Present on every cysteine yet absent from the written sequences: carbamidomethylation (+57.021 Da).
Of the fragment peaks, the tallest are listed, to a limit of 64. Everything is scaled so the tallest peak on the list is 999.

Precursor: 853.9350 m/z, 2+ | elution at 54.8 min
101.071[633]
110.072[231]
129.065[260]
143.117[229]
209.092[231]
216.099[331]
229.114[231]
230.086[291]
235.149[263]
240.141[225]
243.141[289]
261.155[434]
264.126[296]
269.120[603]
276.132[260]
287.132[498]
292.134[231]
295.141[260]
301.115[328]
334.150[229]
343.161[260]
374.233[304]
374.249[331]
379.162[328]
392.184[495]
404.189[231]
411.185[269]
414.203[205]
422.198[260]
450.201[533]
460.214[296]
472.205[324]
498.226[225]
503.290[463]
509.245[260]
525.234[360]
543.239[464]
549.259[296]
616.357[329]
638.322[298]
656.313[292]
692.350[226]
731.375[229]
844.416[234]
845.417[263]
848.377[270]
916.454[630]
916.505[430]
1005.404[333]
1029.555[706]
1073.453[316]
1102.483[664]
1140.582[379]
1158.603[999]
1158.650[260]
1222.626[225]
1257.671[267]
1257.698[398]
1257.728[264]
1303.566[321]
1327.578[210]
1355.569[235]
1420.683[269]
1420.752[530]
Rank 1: ASQYVELANDLEINK
P(correct): 0.99
Molecular formula: C74H119N19O27 | Calculated mass: 1705.8523 Da | Bonds covered: 8 of 14 | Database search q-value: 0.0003 | Protein: Intraflagellar transport protein 88 homolog (Ift88, Q61371) | Taxon: Mus musculus | Measured neutral mass: 1705.855 Da
Peak identities:
1158.603 → y_10
1029.555 → y_9
101.071 → imm(Q)
269.120 → b_3-H2O
450.201 → b_4
1420.752 → y_12
287.132 → b_3
392.184 → internal YVE
503.290 → y_4
261.155 → y_2
1140.582 → y_10-H2O
616.357 → y_5
301.115 → internal AND
379.162 → internal SQY
472.205 → internal NDLE
374.233 → y_3
549.259 → b_5
1257.671 → y_11
845.417 → precursor-NH3^2
343.161 → internal NDL
844.416 → b_8-H2O

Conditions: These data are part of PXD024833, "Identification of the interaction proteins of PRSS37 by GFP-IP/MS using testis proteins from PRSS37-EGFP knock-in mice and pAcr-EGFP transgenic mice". Sample: Mus musculus. Recorded for this sample: material: testis; genotype: pAcr-EGFP transgenic; extract: anti-GFP immunoprecipitation. The proteins had been digested by trypsin. Tandem mass spectra were obtained on TripleTOF 5600.